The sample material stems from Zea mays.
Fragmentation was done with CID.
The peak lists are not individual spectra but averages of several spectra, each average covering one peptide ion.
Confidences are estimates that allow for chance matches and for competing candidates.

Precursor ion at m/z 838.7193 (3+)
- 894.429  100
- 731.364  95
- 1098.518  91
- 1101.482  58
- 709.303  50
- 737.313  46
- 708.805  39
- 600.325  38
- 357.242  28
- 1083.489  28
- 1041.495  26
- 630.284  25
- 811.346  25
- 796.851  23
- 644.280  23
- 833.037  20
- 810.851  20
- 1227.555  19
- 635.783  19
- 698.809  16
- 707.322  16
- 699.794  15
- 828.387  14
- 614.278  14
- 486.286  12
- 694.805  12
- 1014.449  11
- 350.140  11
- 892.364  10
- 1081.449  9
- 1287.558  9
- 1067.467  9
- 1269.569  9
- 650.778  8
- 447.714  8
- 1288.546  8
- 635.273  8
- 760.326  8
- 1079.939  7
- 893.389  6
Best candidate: WYLDHLDASWEGFYMNEPLK (confidence 0.99)
Share of listed intensity explained: 87%
Order not shown by the fragments: W1-Y2, L3-L6, D7-A8, P18-K20
Annotation:
- y3, 357.242
- y4, 486.286
- y5, 600.325
- y6, 731.364
- y7, 894.429
- y7++, 447.714
- y8, 1041.495
- y9, 1098.518
- y10, 1227.555
- y10++, 614.278
- y11++, 707.322
- b2, 350.140
- b6, 828.387
- b8, 1014.449
- b9, 1101.482
- b10, 1287.558
- b10++, 644.280
- b11++, 708.805
- b12++, 737.313
- b13++, 810.851
- b14++, 892.364
- y11-NH3++, 698.809
- b9-H2O, 1083.489
- b10-H2O, 1269.569
- b10-H2O++, 635.273
- b11-H2O++, 699.794
- precursor-NH3+++, 833.037
- b11++ 13C, 709.303
- b13++ 13C, 811.346
- b10 13C, 1288.546